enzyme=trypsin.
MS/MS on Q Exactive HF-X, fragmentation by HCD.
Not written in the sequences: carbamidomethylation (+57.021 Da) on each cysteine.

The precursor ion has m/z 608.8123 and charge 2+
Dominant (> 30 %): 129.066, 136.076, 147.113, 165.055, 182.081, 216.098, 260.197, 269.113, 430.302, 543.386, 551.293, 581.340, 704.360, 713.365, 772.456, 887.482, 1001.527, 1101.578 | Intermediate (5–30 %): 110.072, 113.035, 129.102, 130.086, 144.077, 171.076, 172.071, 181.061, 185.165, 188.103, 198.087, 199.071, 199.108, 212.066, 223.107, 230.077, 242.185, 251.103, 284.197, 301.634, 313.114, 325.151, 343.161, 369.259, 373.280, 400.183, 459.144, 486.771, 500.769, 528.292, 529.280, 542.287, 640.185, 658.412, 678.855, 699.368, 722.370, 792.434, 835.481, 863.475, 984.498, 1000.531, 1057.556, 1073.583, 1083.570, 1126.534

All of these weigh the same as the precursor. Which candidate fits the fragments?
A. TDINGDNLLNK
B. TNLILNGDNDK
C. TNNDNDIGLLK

Select C (TNNDNDIGLLK). How many b and y ions does each candidate match? 3 for A, 3 for B and 10 for C.

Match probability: 99%
Matched peaks: y1-18 (129.102), y1-17 (130.086), y1 (147.113), a2 (188.103), b2-18 (198.087), b2-17 (199.071), b2 (216.098), y2-18 (242.185), y2 (260.197), IGL internal (284.197), b3-17 (313.114), NDI internal (343.161), y3 (373.280), NDIG internal (400.183), y4 (430.302), NDND internal (459.144), y5 (543.386), y6 (658.412), y7 (772.456), y8 (887.482), y9-17 (984.498), y9 (1001.527)